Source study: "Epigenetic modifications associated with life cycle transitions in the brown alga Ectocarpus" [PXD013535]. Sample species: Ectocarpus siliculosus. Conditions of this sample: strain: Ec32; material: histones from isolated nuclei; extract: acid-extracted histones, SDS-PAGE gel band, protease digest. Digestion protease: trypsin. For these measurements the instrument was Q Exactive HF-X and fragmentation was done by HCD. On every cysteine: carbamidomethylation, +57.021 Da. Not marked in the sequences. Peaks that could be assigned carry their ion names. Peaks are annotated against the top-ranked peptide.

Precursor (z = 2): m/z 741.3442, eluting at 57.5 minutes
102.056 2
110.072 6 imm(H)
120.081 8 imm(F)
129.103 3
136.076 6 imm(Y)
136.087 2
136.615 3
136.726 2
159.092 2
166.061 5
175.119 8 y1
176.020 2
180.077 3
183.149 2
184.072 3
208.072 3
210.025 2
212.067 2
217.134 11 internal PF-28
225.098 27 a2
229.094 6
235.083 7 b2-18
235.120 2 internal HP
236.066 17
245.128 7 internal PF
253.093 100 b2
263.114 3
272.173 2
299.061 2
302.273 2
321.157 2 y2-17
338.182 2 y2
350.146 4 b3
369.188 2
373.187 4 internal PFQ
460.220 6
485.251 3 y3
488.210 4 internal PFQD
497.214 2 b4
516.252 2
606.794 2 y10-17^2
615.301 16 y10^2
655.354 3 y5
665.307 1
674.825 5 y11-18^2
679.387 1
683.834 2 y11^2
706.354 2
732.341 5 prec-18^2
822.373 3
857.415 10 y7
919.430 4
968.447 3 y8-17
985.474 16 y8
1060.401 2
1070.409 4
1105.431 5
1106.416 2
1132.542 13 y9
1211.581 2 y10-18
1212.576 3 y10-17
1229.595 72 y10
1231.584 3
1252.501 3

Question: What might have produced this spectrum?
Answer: DHPFQDSGLFYR
Reliability: firm

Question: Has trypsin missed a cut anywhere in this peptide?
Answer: None.

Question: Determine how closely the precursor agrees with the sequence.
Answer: Calculated m/z: 741.3440; error: +0.2 ppm.